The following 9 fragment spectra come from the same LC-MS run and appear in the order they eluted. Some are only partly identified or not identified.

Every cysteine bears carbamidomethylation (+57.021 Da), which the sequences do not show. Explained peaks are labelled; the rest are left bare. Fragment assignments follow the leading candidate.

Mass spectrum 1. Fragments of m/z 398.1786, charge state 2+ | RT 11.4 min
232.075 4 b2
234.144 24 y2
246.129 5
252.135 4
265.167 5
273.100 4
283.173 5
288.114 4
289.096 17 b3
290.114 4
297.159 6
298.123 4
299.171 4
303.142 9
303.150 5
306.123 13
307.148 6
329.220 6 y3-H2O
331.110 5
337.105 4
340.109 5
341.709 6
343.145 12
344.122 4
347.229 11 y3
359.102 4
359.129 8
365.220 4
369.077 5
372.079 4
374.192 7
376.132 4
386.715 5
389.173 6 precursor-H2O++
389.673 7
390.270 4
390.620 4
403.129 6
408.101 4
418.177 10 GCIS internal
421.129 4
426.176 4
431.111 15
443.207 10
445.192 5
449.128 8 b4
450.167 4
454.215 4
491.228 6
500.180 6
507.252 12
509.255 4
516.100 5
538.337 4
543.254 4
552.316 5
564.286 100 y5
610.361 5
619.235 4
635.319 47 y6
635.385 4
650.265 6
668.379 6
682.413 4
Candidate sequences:
- CAGCISK | 98%
Theoretical neutral mass: 794.3415 Da
Precursor neutral mass: 794.343 Da

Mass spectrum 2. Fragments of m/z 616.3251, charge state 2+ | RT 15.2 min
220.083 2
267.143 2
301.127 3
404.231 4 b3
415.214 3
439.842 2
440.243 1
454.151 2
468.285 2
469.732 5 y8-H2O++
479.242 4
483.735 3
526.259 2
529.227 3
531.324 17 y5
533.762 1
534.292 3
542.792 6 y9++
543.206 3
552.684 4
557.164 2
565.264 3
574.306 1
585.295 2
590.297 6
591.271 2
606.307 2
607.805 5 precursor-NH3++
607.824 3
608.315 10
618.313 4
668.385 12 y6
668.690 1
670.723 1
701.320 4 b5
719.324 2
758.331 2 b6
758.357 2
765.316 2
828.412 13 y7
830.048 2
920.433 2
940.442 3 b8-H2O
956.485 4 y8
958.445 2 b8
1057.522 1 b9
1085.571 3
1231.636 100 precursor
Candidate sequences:
- FKQCHGSLVR | 99%
Theoretical neutral mass: 1230.6292 Da
Precursor neutral mass: 1230.636 Da

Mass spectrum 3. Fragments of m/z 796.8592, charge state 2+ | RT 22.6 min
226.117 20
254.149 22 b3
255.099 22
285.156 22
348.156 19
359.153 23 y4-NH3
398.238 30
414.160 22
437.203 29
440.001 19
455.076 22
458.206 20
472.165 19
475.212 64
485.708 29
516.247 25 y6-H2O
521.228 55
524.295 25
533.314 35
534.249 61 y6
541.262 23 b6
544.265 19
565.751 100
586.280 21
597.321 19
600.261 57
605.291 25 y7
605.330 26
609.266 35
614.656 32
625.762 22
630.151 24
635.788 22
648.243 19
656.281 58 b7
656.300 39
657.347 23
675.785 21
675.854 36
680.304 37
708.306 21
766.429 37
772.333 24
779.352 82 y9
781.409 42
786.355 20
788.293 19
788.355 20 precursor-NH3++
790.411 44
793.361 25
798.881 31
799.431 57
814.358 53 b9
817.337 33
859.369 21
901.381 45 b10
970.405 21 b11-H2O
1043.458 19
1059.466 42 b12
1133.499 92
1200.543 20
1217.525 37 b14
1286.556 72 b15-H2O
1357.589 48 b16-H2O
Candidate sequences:
- GPVSEADSASSAASSAQA | 90%
Theoretical neutral mass: 1591.6962 Da
Precursor neutral mass: 1591.704 Da

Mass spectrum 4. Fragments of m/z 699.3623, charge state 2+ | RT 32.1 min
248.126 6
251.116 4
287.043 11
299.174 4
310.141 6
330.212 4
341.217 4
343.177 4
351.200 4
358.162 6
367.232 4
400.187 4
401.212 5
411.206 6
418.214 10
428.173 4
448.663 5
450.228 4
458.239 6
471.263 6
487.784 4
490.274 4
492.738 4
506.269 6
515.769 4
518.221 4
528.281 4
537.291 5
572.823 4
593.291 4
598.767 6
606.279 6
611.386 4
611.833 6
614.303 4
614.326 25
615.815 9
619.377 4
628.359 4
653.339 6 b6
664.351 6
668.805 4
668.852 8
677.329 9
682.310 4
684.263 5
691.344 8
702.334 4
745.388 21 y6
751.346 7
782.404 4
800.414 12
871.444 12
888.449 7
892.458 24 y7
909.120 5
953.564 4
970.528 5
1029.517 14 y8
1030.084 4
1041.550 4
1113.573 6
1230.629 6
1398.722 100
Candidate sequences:
- APTVHFVLDQDR | 90%
Theoretical neutral mass: 1396.7099 Da
Precursor neutral mass: 1396.710 Da

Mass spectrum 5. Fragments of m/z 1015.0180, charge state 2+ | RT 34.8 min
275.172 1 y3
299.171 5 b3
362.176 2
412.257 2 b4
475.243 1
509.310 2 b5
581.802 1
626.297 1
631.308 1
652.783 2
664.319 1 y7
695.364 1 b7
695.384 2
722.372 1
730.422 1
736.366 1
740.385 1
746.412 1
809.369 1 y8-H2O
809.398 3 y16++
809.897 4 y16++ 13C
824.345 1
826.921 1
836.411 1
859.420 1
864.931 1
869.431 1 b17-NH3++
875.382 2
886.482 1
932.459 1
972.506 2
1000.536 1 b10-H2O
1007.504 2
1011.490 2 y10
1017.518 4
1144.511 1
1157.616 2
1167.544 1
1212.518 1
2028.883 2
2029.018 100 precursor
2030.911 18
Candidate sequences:
- ALNIPADHSVALYSGNMAGK | 90%
Theoretical neutral mass: 2028.0099 Da
Precursor neutral mass: 2028.021 Da

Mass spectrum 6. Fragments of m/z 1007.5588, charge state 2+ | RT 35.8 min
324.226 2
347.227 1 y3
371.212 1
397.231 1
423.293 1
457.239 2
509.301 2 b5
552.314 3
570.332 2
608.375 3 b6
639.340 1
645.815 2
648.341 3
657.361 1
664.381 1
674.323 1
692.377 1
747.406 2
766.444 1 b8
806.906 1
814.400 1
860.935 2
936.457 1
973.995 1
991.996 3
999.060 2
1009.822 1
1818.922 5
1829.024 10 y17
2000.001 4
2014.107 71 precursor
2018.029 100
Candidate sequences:
- GQPILVGTVSIEKSEELSK | 90%
Theoretical neutral mass: 2013.0994 Da
Precursor neutral mass: 2013.103 Da

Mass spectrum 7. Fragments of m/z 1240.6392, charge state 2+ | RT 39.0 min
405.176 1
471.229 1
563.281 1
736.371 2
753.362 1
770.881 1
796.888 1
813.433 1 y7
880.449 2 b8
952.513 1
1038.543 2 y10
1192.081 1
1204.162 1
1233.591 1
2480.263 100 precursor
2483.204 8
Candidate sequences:
- SFFEAGIKPPPGVDPGAPMNPNLK | 60%
Precursor neutral mass: 2479.264 Da

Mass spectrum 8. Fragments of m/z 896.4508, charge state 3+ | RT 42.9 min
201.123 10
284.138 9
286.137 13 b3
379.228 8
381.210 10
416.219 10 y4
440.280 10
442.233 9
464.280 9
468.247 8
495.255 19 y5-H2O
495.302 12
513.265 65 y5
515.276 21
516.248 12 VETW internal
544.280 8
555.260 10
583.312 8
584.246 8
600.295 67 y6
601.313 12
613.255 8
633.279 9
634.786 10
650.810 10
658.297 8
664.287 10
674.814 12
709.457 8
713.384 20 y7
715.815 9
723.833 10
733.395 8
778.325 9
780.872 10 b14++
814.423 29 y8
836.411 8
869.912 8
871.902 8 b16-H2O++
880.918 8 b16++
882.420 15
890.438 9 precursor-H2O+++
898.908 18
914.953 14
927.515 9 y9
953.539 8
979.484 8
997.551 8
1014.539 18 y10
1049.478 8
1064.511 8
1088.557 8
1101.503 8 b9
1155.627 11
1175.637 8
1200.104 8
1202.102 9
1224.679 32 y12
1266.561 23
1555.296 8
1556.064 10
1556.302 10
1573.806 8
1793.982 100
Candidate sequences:
- VDAVETWHYYAGAPISLTLSPPDGK | 90%
Theoretical neutral mass: 2686.3279 Da
Precursor neutral mass: 2686.331 Da

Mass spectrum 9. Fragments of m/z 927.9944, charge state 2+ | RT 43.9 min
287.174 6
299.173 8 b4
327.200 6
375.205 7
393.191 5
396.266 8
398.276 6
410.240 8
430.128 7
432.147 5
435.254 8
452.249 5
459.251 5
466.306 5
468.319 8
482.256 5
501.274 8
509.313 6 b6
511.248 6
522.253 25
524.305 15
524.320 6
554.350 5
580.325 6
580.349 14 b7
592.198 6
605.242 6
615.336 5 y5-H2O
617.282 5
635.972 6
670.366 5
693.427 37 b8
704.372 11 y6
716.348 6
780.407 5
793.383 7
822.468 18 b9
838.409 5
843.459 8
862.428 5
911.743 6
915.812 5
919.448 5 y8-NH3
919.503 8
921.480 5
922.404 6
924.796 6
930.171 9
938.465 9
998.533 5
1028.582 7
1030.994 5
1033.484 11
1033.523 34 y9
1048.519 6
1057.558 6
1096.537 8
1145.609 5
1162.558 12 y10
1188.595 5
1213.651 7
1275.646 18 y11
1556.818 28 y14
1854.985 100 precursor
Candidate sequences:
- AVGAPLAIEPMTAPVFDR | 90%
Theoretical neutral mass: 1853.9710 Da
Precursor neutral mass: 1853.974 Da

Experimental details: organism=Caulobacter vibrioides NA1000. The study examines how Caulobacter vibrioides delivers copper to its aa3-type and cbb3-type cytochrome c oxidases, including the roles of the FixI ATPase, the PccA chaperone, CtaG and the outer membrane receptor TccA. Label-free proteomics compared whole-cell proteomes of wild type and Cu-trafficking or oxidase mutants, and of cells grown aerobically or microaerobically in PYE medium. The sample: strain: NA1000; material: whole cells. Digestion protease: trypsin. The instrument in this experiment was timsTOF Pro.